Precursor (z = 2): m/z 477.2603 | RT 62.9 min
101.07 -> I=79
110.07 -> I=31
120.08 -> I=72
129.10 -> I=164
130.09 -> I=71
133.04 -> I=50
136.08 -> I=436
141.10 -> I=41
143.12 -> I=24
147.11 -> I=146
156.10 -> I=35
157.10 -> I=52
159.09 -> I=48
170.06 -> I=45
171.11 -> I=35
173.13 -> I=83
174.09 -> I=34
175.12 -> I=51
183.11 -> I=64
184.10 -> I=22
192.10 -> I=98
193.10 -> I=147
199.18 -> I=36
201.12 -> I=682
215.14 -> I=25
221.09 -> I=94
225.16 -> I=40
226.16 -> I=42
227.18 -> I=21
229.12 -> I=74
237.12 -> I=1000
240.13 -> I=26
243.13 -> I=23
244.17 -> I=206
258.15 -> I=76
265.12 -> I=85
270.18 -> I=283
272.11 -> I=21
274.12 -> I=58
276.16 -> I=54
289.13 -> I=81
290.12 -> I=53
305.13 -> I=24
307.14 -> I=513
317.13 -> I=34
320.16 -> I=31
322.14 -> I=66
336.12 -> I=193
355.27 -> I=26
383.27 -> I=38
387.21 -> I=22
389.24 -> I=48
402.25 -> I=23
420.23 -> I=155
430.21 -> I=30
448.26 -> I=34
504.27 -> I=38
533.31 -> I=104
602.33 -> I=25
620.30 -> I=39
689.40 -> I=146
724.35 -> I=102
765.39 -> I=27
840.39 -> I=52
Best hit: TYGVLIC(cam)K [confident]
Mass error: +0.9 ppm
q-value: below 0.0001
From protein: Peptidase S8/S53 domain-containing protein (HMPREF0397_1075, D5RCZ0)
Organism: Fusobacterium nucleatum
Observed mass: 952.506 Da
Residues the ladder does not order: T1-Y2
Peak identities: y1 at 147.11; y2 at 307.14; y3 at 420.23; y4 at 533.31; y6 at 689.40; b2 at 265.12; b3 at 322.14; y1-H2O at 129.10; y1-NH3 at 130.09; y2-H2O at 289.13; y2-NH3 at 290.12; a2 at 237.12; internal-GV at 157.10; internal-YG-CO at 193.10; internal-LI-CO at 199.18; internal-YG at 221.09; internal-LI at 227.18; internal-GVL at 270.18; internal-IC(cam) at 274.12; internal-YGV at 320.16; internal-GVLI at 383.27; internal-LIC(cam) at 387.21; imm(C(cam)) at 133.04; imm(Y) at 136.08

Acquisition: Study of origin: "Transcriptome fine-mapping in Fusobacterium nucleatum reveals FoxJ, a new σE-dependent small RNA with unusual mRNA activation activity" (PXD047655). Derived from Fusobacterium nucleatum subsp. nucleatum ATCC 23726. Experimental condition: strain: ATCC 23726; material: cells; genome: NZ_CP028109.1. Peptides were produced with trypsin as the protease. Instrument used: Orbitrap Fusion. Fragmentation used: HCD.